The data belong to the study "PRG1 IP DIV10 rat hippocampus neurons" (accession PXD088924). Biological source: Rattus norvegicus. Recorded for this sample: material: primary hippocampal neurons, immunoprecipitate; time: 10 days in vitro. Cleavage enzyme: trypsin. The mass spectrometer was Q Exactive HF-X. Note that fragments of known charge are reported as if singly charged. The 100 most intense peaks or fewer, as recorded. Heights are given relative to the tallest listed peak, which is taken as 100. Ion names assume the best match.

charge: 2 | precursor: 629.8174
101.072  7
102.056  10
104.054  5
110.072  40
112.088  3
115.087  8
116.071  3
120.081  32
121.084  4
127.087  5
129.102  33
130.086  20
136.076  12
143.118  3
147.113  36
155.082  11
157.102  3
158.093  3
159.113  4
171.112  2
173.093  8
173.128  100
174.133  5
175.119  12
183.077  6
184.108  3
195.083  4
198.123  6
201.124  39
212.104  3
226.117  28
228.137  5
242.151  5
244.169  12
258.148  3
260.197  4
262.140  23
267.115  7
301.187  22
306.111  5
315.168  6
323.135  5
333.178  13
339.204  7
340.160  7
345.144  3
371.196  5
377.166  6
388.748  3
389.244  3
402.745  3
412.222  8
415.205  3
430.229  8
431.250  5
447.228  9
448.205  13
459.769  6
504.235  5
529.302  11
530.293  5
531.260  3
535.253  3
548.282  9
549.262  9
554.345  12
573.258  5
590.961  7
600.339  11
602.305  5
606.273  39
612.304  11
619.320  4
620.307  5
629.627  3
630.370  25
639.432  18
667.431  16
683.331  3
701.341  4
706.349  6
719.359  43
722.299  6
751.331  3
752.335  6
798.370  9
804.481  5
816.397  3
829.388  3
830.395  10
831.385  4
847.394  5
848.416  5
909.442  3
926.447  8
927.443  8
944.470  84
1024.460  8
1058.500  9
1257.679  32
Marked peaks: 101.072 = Imm-Q | 129.102 = y1-H2O | 130.086 = y1-NH3 | 143.118 = LG-CO internal | 147.113 = y1 | 171.112 = LG internal | 173.128 = a2 | 174.133 = a2+i | 184.108 = NP-CO internal | 198.123 = PQ-CO internal | 201.124 = b2 | 212.104 = NP internal | 226.117 = PQ internal | 228.137 = LN internal | 242.151 = QL internal | 262.140 = y2 | 315.168 = b3 | 333.178 = y3 | 339.204 = PQL internal | 340.160 = NPQ internal | 345.144 = GTDA internal | 412.222 = b4 | 415.205 = y8-H2O^2 | 448.205 = y4 | 606.273 = y6 | 612.304 = PQLGTD internal | 701.341 = y7-H2O | 719.359 = y7 | 830.395 = y8-NH3 | 909.442 = b9-NH3 | 944.470 = y9
What it could be:
* SLNPQLGTDADK, very strong
Modified residues: none; Chemical formula: C52H87N15O21; Calculated monoisotopic mass: 1257.6201 Da; Precursor mass error: +0.1 ppm; Matched intensity: 51%; Bond coverage: 9 of 11; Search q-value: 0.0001; Observed mass: 1257.620 Da; Order taken from the database: S1-L2, G7-T8